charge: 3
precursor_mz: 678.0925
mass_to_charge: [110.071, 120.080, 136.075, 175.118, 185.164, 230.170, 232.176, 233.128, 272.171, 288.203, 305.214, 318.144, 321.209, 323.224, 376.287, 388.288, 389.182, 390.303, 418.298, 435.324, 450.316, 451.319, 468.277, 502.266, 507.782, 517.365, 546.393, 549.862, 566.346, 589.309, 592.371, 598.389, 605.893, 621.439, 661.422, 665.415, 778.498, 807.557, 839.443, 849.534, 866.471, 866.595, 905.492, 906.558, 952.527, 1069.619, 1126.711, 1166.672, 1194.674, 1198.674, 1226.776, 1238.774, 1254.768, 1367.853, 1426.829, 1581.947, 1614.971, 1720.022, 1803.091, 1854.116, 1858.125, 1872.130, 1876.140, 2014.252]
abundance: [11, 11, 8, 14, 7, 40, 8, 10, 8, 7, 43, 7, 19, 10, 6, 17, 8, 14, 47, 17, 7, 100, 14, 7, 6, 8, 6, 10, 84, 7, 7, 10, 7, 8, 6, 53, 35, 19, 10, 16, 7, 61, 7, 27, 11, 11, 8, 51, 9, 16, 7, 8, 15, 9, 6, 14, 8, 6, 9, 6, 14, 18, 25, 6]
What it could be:
1. (+304.21)-LK(+304.21)P(+15.99)YGALVDK(+304.21)	weak, 40%
Peak assignments: imm. Y (136.075), intact tag (305.214), a1 (390.303), b1 (418.298), y1 (451.319), y2 (566.346), b5(2+) (592.371), y3 (665.415), y4 (778.498), y5 (849.534), y6 (906.558), y7 (1069.619), b4 (1126.711), a6 (1226.776), b6 (1254.768), b7 (1367.853), b9 (1581.947), y9 (1614.971)

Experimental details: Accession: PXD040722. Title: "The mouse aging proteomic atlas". The specimen is from Mus musculus. Sample conditions: strain: C57BL/6J; genotype: wild type; mixed in run: ages 6, 15, 24 and 30 months. Enzyme used for proteolysis: trypsin. Mass spectrometer: Orbitrap Fusion Lumos.